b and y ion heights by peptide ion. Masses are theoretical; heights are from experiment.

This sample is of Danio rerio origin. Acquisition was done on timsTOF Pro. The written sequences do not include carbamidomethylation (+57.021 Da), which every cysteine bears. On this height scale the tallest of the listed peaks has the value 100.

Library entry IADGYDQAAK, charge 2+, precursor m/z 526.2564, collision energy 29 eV
185.128(35) b2
289.187(59) y3
300.155(25) b3
357.177(25) b4
417.246(21) y4
532.273(65) y5
635.267(23) b6
695.336(82) y6
752.357(100) y7
763.326(20) b7
867.384(51) y8
938.421(53) y9

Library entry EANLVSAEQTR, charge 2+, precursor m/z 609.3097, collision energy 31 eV
276.167(23) y2
315.130(100) b3
404.225(37) y3
428.214(34) b4
527.282(24) b5
533.268(34) y4
604.305(70) y5
614.314(28) b6
685.352(4) b7
691.337(59) y6
790.405(91) y7
903.489(25) y8
942.453(16) b9
1017.532(13) y9
1043.500(7) b10
1088.569(7) y10

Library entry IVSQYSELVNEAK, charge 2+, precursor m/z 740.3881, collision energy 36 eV
213.160(42) b2
218.150(14) y2
300.192(35) b3
347.193(89) y3
428.250(63) b4
461.235(62) y4
560.304(25) y5
591.314(63) b5
673.388(25) y6
678.346(48) b6
802.430(73) y7
807.388(45) b7
889.463(100) y8
920.472(14) b8
1052.526(52) y9
1180.584(25) y10
1267.616(29) y11
1366.685(14) y12

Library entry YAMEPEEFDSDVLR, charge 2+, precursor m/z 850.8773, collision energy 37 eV
235.108(26) b2
288.203(27) y2
366.148(70) b3
387.271(31) y3
495.191(100) b4
502.298(27) y4
589.330(35) y5
592.244(7) b5
704.357(28) y6
721.286(15) b6
850.329(40) b7
851.426(75) y7
980.468(25) y8
997.397(20) b8
1109.511(17) y9
1112.424(8) b9
1206.564(93) y10
1335.606(17) y11
1466.647(40) y12
1537.684(30) y13

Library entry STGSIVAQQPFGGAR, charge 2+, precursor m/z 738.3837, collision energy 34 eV
189.087(15) b2
246.108(7) b3
303.178(56) y3
333.140(28) b4
360.199(11) y4
446.225(32) b5
507.267(22) y5
545.293(46) b6
604.320(100) y6
616.330(17) b7
732.379(38) y7
744.389(13) b8
860.437(29) y8
872.447(15) b9
931.474(60) y9
969.500(9) b10
1030.543(52) y10
1143.627(6) y11
1230.611(3) b13
1301.648(6) b14

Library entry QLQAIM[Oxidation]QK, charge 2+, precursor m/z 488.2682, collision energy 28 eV
242.150(21) b2
275.171(23) y2
370.208(20) b3
422.207(24) y3
441.246(26) b4
535.291(68) y4
554.330(10) b5
606.328(100) y5
701.365(21) b6
734.387(30) y6
847.471(18) y7

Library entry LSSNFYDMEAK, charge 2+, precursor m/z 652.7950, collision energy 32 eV
218.150(8) y2
288.155(7) b3
347.193(22) y3
402.198(11) b4
478.233(24) y4
549.267(3) b5
593.260(74) y5
756.323(100) y6
827.357(24) b7
903.392(38) y7
1017.435(15) y8
1087.440(3) b9
1104.467(38) y9
1191.499(12) y10

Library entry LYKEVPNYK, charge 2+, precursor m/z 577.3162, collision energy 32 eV
277.155(13) b2
310.176(17) y2
405.250(6) b3
424.219(13) y3
521.272(100) y4
534.292(20) b4
620.340(35) y5
633.361(5) b5
730.413(4) b6
749.383(8) y6
844.456(6) b7
877.478(10) y7
1040.541(2) y8

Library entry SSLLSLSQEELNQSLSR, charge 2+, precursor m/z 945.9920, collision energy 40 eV
262.151(62) y2
288.155(33) b3
375.235(15) y3
401.239(28) b4
462.267(43) y4
488.271(36) b5
590.326(55) y5
601.356(40) b6
688.388(27) b7
704.369(69) y6
816.446(73) b8
817.453(41) y7
945.489(24) b9
946.495(100) y8
1074.531(17) b10
1075.538(24) y9
1187.615(15) b11
1203.596(7) y10
1290.628(15) y11
1301.658(15) b12
1490.745(17) y13

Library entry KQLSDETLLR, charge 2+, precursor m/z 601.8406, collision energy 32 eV
257.161(36) b2
370.245(41) b3
401.287(31) y3
457.277(21) b4
502.335(39) y4
572.304(26) b5
631.377(53) y5
701.346(6) b6
746.404(27) y6
802.394(6) b7
833.436(74) y7
915.478(30) b8
946.520(100) y8
1074.579(18) y9

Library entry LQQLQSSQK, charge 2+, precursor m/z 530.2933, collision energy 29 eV
242.150(69) b2
362.203(31) y3
370.208(13) b3
449.235(37) y4
577.294(100) y5
690.378(18) y6
785.415(63) b7
818.437(78) y7
946.495(18) y8

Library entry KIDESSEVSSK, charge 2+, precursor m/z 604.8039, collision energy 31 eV
234.145(15) y2
321.177(100) y3
357.213(52) b3
420.245(73) y4
486.256(37) b4
549.288(40) y5
573.288(70) b5
636.320(15) y6
660.320(30) b6
723.352(60) y7
789.362(90) b7
852.395(67) y8
888.431(17) b8
967.421(11) y9
975.463(28) b9
1062.495(49) b10
1080.505(59) y10

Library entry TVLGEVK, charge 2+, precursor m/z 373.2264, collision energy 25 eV
201.123(19) b2
246.181(12) y2
371.229(40) b4
375.224(7) y3
432.245(100) y4
545.329(54) y5
599.340(3) b6
644.398(20) y6